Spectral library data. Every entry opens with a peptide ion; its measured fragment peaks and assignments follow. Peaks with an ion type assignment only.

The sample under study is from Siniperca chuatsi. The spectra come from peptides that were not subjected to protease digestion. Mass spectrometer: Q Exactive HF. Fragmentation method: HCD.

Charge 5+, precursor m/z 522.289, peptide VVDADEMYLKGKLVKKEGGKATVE
[102.055,102] = imm(E)
[104.053,88] = imm(M)
[130.050,121] = y1-H2O
[136.076,138] = imm(Y)
[148.061,319] = y1
[159.077,782] = int. DA-CO
[171.149,999] = a2
[173.129,73] = int. TV-CO
[187.071,384] = int. DA
[187.108,117] = int. VD-CO
[199.144,264] = b2
[201.123,92] = int. TV
[215.103,136] = int. VD
[217.082,70] = int. DE-CO
[245.077,164] = int. DE
[247.128,89] = y2
[302.098,128] = int. DAD
[376.117,67] = int. DEM
[459.749,64] = y9^2+
[616.703,107] = y17^3+
[660.383,165] = y18^3+
[661.354,66] = y7
[703.398,117] = y19^3+
[722.429,93] = y14^2+
[741.741,270] = y20^3+
[765.417,112] = y21^3+
[786.483,71] = y15^2+
[790.395,67] = y8
[803.760,110] = y22^3+
[843.026,60] = y16^2+
[918.488,74] = y9
[924.547,65] = y17^2+
Match confidence: 99%